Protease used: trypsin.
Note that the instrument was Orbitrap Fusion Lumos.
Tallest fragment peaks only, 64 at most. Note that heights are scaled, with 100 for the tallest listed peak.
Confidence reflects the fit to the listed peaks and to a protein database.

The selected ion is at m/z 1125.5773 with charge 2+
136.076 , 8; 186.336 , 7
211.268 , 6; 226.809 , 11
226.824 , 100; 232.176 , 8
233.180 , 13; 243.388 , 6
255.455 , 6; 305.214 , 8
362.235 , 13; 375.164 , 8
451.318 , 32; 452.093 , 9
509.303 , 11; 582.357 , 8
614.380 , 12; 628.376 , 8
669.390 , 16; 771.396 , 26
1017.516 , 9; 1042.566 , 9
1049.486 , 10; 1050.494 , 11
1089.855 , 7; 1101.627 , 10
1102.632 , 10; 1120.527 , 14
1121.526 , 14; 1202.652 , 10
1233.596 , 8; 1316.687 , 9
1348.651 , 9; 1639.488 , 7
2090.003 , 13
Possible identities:
  [TMTpro]-GFFDYDALNAYSMK[TMTpro] (confidence 99%)
Modified residues: a TMTpro tag on the N-terminus and a TMTpro tag on K14
Elemental formula: C92[13C]14H154N18[15N]4O29S
Precursor error: +3.4 ppm
Matched intensity: 42%
Bonds covered: 10 of 13
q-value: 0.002
Order not fixed by the main ion series: F3-D4, N9-Y11
Fragment ions:
136.076 → Imm-Y
305.214 → intact tag
362.235 → b1
451.318 → y1
509.303 → b2
582.357 → y2
628.376 → a3
669.390 → y3
771.396 → b4
1049.486 → b6
1050.494 → b6 iso1
1120.527 → b7
1121.526 → b7 iso1
1233.596 → b8
1316.687 → y9